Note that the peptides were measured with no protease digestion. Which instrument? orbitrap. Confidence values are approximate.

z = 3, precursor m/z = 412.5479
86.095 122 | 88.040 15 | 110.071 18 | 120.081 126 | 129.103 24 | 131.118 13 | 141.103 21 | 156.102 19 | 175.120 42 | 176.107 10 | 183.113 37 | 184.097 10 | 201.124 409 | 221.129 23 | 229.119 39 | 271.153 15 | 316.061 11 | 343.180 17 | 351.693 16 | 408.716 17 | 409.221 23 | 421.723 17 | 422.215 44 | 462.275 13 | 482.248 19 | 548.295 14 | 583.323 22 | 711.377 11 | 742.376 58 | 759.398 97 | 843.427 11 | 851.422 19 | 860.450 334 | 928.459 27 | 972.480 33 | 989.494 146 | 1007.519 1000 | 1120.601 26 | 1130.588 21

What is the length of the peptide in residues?
It contains 10 residues.

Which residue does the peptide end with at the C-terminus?
Arginine, R.

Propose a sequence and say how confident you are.
1) DLFTGHRFSR	confident

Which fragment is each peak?
1007.519  y8
201.124  a2
860.450  y7
120.081  imm(F)
86.095  imm(L/I)
759.398  y6
742.376  y6-NH3
422.215  y7-NH3^2
175.120  y1
229.119  b2
1120.601  y9
409.221  y3
110.071  imm(H)
343.180  y5-NH3^2
421.723  y7-H2O^2
351.693  y5^2
88.040  a1
548.295  y4-NH3
843.427  y7-NH3

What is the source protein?
Protein FAM131A (FAM131A, Q6UXB0), residues 222 to 231.

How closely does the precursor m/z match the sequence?
The calculated value is m/z 412.5475, and the resulting error is +0.9 ppm.

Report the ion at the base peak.
The annotation at m/z 1007.519 is y8, which stands for the last 8 residues (FTGHRFSR), charge 1+.